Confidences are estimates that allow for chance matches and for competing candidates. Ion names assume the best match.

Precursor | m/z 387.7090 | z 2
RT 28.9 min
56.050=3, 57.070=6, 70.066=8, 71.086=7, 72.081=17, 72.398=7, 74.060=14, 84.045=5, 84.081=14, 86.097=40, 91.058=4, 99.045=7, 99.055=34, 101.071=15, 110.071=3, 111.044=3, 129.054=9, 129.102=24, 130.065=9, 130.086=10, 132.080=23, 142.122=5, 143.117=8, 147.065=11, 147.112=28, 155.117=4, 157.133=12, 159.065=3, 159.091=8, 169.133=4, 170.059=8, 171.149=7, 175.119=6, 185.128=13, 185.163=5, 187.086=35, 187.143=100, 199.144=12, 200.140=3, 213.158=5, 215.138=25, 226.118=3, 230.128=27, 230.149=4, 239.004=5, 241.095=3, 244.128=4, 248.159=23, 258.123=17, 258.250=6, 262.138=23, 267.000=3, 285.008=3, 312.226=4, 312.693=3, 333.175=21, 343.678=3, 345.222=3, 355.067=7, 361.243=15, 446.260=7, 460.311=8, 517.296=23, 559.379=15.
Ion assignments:
* 86.097 = Imm-L/I
* 147.112 = y1
* 230.128 = a2
* 129.102 = y1-H2O
* 517.296 = y5
* 262.138 = y2
* 333.175 = y3
* 258.123 = b2
* 84.081 = Imm-K-NH3
* 130.086 = y1-NH3
* 159.091 = Imm-W
* 446.260 = y4
* 244.128 = y2-H2O
* 343.678 = y6-NH3++
Peptide matches:
1. AWALADK [0.99]
PTMs: none
Chemical formula: C36H55N9O10
Calculated mass: 773.4072 Da
Mass error: -4.8 ppm
Bonds covered: 5 of 6
Taxon: Nitrospira moscoviensis
Precursor neutral mass: 773.403 Da
Order taken from the database: A1-W2

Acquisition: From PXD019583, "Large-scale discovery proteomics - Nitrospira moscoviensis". The sample under study is from Nitrospira moscoviensis. Experimental condition: run type: fraction series; strain: M-1; genome: NZ_CP011801.1; material: cells; medium: NOB mineral salts medium with nitrite; setting: membrane bioreactor, steady state; extract: soluble protein fraction, high pH reversed-phase fractionated; fraction: high pH fraction 8. The protein sample was treated with trypsin for digestion. Spectra from Q Exactive.